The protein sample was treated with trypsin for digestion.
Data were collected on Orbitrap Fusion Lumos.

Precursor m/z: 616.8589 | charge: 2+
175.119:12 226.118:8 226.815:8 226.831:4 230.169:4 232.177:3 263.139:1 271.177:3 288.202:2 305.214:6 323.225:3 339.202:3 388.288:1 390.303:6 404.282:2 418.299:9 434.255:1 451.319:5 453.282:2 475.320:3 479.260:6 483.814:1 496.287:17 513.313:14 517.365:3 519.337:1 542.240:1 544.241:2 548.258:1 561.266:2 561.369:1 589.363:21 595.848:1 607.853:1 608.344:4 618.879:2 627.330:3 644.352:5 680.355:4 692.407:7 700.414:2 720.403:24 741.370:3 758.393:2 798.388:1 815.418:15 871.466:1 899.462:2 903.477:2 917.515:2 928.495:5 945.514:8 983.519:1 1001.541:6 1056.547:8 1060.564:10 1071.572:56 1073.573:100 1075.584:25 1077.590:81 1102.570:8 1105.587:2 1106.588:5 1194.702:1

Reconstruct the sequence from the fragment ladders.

Precursor: m/z 616.8589; charge: 2+; neutral mass: 1231.703 Da.

Starting from water plus a proton (19.018), the y series reads from the C-terminus:
y1 175.119: +156.101 = R
y2 288.202: +113.083 = L/I
y4 513.313: +225.111 = a gap, perhaps P + Q
y5 644.352: +131.039 = M
y6 758.393: +114.041 = N
y7 815.418: +57.025 = G
The whole peptide (MH+) lies 417.29 above the last y ion, matching L/I with the terminal +304.21

b series from the N-terminal end, starting value H+ (1.007):
b1 418.299: +417.292 = L/I with the terminal +304.21
b2 475.320: +57.021 = G
b3 589.363: +114.043 = N
b4 720.403: +131.040 = M
b6 945.514: +225.111 = a gap, perhaps P + Q
Delta mass, final b ion to full peptide (MH+ minus water): 269.19 = a gap, perhaps L/I + R

Partial sequence: (+304.21)-LGNM(225.111 Da)LR. L stands for leucine or isoleucine, which have the same mass.

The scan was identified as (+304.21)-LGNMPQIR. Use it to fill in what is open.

- PQ: calculated 225.111, observed 225.111
Total: 1231.703 Da calculated, 1231.703 Da from the precursor.

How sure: very strong, 99%
Marked peaks:
175.119	y_1
288.202	y_2
513.313	y_4
644.352	y_5
758.393	y_6
815.418	y_7
418.299	b_1
475.320	b_2
589.363	b_3
720.403	b_4
945.514	b_6
271.177	y_2-NH3
496.287	y_4-NH3
627.330	y_5-NH3
741.370	y_6-NH3
798.388	y_7-NH3
928.495	b_6-NH3
390.303	a_1
561.369	a_3
692.407	a_4
917.515	a_6
607.853	precursor-H2O^2+
608.344	precursor-NH3^2+
339.202	PQI internal
305.214	tag ion